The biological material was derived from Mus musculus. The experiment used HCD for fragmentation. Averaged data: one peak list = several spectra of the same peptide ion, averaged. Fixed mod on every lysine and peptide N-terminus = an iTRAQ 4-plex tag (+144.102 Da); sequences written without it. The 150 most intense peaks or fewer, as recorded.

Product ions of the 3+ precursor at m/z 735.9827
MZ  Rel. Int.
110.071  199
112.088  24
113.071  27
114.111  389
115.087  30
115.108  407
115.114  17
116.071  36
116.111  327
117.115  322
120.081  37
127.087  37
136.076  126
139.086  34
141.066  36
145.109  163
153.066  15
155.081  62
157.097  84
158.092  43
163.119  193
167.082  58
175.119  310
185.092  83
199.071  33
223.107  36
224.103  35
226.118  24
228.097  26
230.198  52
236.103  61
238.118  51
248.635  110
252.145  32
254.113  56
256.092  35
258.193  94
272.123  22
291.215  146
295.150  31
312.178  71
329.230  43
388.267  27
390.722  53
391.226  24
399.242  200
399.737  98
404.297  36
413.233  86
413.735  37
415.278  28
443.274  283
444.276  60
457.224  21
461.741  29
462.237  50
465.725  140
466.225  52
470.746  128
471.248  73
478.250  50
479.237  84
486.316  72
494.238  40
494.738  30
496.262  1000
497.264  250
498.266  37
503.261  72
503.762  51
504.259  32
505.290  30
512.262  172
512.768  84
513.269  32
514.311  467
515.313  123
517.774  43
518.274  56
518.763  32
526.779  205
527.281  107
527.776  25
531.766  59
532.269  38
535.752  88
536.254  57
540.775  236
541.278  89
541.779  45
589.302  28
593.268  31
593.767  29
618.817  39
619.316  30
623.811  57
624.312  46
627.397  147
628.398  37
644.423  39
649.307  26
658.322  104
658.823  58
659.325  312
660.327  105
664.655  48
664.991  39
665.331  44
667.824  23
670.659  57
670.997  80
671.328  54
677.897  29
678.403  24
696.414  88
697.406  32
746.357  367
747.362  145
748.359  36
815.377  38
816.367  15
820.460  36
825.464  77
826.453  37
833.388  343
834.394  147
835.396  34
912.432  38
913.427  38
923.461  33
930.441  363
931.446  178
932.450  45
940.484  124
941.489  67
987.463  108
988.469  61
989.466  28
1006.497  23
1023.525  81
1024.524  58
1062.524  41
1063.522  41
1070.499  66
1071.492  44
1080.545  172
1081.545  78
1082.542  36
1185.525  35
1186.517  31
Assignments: y1+ +R (175.119); y2+ +H (312.178); y4+ +PS (496.262); y4++ (248.635); y5+ +Y (659.325); y6+ +S (746.357); y7+ +S (833.388); y8+ +P (930.441); y8++ (465.725); y9+ +G (987.463); y9++ (494.238); b1+ +L (258.193); b2+ +A (329.230); b3+ +N (443.274); b4+ +A (514.311); b5+ +L (627.397); y1-NH3+ (158.092); y2-NH3+ (295.150); y4-H2O+ (478.250); y4-NH3+ (479.237); y7-H2O+ (815.377); y7-NH3+ (816.367); y8-H2O+ (912.432); y10-H3PO4+ (1070.499); y10-H3PO4++ (535.752); y11-H3PO4+ (1185.525); y11-H3PO4++ (593.268); b6-H3PO4+ (696.414); b7-H3PO4+ (825.464); b8-H3PO4+ (940.484); a1+ (230.198); a3+ (415.278); a4+ (486.316); internal-GP-CO (127.087); internal-GP (155.081); internal-PS-CO (157.097); internal-PS-H2O (167.082); internal-PS (185.092); internal-PSS-H2O (254.113); internal-PSS (272.123); imm H (110.071); imm R-NH3 (112.088); imm Y (136.076); intact tag (145.109); tag reporter (114.111); tag reporter (115.108); tag reporter (115.114); tag reporter (116.111); tag reporter (117.115); b3+ isotope (444.276); y8++ isotope (466.225); y9++ isotope (494.738); y4+ isotope (497.264); y4+ 2nd isotope (498.266); b4+ isotope (515.313); y10-H3PO4++ isotope (536.254); y11-H3PO4++ isotope (593.767); b5+ isotope (628.398); y5+ isotope (660.327); b6-H3PO4+ isotope (697.406); y6+ isotope (747.362); y6+ 2nd isotope (748.359); y7+ isotope (834.394); y7+ 2nd isotope (835.396); y8-H2O+ isotope (913.427); y8+ isotope (931.446); y8+ 2nd isotope (932.450); b8-H3PO4+ isotope (941.489); y9+ isotope (988.469); y9+ 2nd isotope (989.466); y10-H3PO4+ isotope (1071.492); y11-H3PO4+ isotope (1186.517)
What it could be:
* LANALS[Phospho]EDT[Phospho]GPSSYPSHR | near certain, 99%
Molecular formula: C84[13C]3H138N25[15N]O37P2
Calculated monoisotopic mass: 2204.9262 Da
Bond coverage: 13 of 17
Source protein: Chemerin-like receptor 1 (Cmklr1, P97468)
Protein positions: 332-349
Organism: Mus musculus
Residues whose order the peaks leave open: S6-T9, P15-S16